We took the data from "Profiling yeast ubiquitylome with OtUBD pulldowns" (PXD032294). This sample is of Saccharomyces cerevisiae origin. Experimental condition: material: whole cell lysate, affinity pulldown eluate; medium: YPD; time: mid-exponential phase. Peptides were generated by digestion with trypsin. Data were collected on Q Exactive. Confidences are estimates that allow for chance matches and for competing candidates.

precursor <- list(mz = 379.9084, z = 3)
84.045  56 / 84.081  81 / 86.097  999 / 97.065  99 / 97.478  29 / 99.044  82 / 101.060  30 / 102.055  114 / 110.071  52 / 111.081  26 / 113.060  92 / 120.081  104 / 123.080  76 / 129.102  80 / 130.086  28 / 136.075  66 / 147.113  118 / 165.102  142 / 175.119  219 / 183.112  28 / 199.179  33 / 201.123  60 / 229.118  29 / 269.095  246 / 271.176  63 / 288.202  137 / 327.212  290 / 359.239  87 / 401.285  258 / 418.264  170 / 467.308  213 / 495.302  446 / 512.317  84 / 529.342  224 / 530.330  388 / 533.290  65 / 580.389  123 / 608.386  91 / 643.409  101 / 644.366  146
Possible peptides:
  RLGPALEILR: firm, 99%
Modifications: none; From protein: RNA polymerase-associated protein CTR9 (CTR9, P89105); Taxon: Saccharomyces cerevisiae; Observed mass: 1136.703 Da
Peaks accounted for: immonium E-H2O 84.045 | immonium L/I 86.097 | immonium E 102.055 | y1 175.119 | y2-NH3 271.176 | y2 288.202 | b3 327.212 | y3 401.285 | a5 467.308 | b5 495.302 | y4-H2O 512.317 | y4 530.330 | a6 580.389 | b6 608.386 | y5 643.409